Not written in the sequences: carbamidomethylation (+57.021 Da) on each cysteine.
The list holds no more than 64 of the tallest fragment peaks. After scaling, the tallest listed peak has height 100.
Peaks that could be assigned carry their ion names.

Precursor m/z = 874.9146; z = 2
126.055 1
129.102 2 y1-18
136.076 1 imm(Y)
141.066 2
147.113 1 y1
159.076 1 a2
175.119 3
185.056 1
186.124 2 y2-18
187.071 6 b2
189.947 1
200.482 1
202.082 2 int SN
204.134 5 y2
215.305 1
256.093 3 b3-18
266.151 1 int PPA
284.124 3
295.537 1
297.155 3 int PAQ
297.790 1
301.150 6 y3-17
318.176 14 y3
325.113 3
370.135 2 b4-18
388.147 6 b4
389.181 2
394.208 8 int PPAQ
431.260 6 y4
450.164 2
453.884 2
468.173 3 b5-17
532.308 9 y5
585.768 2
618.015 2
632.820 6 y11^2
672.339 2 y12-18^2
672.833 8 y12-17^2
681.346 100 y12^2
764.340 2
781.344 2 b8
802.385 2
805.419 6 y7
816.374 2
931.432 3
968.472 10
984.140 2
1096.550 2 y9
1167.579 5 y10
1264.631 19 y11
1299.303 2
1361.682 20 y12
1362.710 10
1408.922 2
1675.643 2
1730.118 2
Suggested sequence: AN[+0.9840]SNPPAQYSWTINGK (prob. 99%)
Calculated mass: 1747.8166 Da
Precursor mass error: -1.1 ppm
Intensity explained: 79%
Bonds covered: 12 of 15

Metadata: The sample was obtained from Homo sapiens. MS/MS fragmentation: HCD.